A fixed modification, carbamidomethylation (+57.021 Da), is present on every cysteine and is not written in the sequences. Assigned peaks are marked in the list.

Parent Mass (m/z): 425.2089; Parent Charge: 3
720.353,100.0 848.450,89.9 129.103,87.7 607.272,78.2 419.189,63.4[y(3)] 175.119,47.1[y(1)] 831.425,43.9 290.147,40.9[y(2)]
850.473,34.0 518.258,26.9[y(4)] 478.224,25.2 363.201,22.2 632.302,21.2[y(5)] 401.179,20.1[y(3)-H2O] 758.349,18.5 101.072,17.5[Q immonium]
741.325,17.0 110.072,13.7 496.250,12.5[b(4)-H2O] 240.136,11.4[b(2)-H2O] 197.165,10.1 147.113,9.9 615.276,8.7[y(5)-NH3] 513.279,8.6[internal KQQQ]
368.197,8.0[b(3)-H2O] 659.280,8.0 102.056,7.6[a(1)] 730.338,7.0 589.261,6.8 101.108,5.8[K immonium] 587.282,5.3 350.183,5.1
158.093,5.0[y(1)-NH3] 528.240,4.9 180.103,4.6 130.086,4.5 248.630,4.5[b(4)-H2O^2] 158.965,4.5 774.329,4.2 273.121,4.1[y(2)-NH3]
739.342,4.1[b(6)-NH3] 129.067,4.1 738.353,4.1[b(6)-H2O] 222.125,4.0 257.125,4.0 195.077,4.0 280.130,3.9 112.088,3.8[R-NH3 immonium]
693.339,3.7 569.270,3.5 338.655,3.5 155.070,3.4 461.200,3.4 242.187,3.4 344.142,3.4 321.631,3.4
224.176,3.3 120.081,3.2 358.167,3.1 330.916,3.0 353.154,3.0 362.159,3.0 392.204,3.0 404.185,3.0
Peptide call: EKQQQNVEDR
Conf.: 0.99
Calculated monoisotopic mass: 1272.6058 Da; Precursor error: -0.8 ppm; Intensity explained: 32%; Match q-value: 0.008; Neutral mass: 1272.605 Da

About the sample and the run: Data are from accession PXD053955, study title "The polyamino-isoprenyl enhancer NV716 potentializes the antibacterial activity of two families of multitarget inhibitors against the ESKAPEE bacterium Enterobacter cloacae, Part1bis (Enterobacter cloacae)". Sample organism: Enterobacter cloacae. Digestion was done with trypsin. Recorded on Q Exactive Plus. The peak lists were processed by MaxQuant, which moves fragments of known charge to their 1+ m/z.